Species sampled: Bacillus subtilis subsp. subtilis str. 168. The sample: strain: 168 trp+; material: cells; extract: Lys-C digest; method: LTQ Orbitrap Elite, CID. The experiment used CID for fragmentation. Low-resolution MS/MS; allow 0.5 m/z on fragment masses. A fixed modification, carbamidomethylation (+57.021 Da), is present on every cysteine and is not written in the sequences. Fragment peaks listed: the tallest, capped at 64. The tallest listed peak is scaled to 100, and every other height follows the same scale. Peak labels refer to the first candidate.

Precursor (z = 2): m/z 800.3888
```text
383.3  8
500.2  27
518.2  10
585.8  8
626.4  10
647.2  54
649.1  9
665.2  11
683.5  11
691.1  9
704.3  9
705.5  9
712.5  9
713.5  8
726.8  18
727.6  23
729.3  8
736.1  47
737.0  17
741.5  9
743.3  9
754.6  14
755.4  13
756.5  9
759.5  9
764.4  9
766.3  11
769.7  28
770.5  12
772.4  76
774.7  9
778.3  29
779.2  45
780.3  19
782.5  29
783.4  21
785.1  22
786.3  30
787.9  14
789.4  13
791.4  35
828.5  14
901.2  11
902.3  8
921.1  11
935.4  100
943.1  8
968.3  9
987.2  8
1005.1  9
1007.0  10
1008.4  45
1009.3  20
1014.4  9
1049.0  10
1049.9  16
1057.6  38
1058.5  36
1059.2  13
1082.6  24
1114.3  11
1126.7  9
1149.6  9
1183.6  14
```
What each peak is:
  500.2 b4-H2O
  518.2 b4
  647.2 b5-H2O
  665.2 b5
  772.4 y7
  791.4 precursor-H2O^2
  828.5 b6
  935.4 y8
  1082.6 y9
  1183.6 y10
Suggested sequence: [Carbamyl]-MEITFYPLTDAQK
Probability correct: 80%
Alternatives: none of these 20%